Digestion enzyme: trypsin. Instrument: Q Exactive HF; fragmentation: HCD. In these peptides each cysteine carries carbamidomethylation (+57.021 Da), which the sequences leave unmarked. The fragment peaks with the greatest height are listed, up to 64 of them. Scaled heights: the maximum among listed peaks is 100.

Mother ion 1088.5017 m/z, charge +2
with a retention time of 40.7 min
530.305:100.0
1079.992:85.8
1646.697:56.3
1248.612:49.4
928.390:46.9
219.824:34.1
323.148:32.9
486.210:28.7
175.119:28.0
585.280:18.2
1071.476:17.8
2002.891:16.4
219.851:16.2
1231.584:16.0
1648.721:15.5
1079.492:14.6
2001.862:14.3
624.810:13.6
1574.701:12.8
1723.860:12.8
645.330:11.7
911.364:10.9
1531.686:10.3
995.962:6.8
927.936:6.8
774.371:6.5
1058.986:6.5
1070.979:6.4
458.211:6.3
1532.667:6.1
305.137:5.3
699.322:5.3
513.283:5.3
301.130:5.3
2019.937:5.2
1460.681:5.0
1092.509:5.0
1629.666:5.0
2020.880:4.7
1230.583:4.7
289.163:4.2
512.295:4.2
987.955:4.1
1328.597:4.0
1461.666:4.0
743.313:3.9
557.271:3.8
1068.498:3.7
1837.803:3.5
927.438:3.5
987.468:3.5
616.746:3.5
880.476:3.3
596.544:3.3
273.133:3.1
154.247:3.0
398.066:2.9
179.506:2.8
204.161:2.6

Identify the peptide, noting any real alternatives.
  ANHYVNGGDFGNREDQINR, 99%

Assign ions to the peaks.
{"175.119": "y1+", "289.163": "y2+", "530.305": "y4+", "645.330": "y5+", "774.371": "y6+", "1248.612": "y10+", "624.810": "y10++", "927.438": "y16++", "995.962": "y17++", "323.148": "b3+", "486.210": "b4+", "585.280": "b5+", "699.322": "b6+", "928.390": "b9+", "1531.686": "b14+", "1646.697": "b15+", "2001.862": "b18+", "512.295": "y4-H2O+", "513.283": "y4-NH3+", "1230.583": "y10-H2O+", "1231.584": "y10-NH3+", "1574.701": "y14-NH3+", "305.137": "b3-H2O+", "911.364": "b9-NH3+", "1629.666": "b15-NH3+", "1079.492": "parent-H2O++", "1079.992": "parent-NH3++", "273.133": "internal HY-CO", "301.130": "internal HY", "927.936": "y16++ isotope"}

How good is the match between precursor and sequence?
m/z (calc) = 1088.4994; error = +2.1 ppm.

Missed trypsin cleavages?
Total missed: 1 (after R13).

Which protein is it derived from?
Large ribosomal subunit protein uL30 (RpL7, P32100), residues 228 to 246.